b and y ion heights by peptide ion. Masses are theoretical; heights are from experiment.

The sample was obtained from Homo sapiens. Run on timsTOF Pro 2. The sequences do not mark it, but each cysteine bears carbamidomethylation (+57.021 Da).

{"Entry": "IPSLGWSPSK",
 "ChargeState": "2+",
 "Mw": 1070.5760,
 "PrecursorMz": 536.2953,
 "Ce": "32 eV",
 "peaks": [[331.198, 61, "y3"], [411.260, 41, "b4"], [418.230, 6, "y4"], [468.282, 56, "b5"], [604.309, 35, "y5"], [661.330, 100, "y6"], [774.414, 69, "y7"], [838.446, 6, "b8"], [861.446, 57, "y8"], [925.478, 30, "b9"], [958.499, 45, "y9"]]}

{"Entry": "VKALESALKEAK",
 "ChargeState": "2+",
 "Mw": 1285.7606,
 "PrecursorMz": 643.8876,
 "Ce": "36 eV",
 "peaks": [[299.208, 77, "b3"], [475.287, 50, "y4"], [588.372, 77, "y5"], [659.409, 44, "y6"], [699.404, 43, "b7"], [746.441, 34, "y7"], [875.483, 100, "y8"], [940.583, 47, "b9"], [988.567, 64, "y9"], [1059.604, 89, "y10"], [1187.699, 70, "y11"]]}

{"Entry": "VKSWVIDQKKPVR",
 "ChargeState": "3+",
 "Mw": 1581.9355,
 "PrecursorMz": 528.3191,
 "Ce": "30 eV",
 "peaks": [[371.240, 52, "y3"], [378.248, 53, "y6++"], [435.761, 100, "y7++"], [499.335, 63, "y4"], [541.838, 49, "y9++"], [627.430, 48, "y5"], [634.877, 98, "y10++"], [678.393, 50, "y11++"], [713.434, 59, "b6"], [742.441, 68, "y12++"], [870.516, 41, "y7"], [983.600, 60, "y8"]]}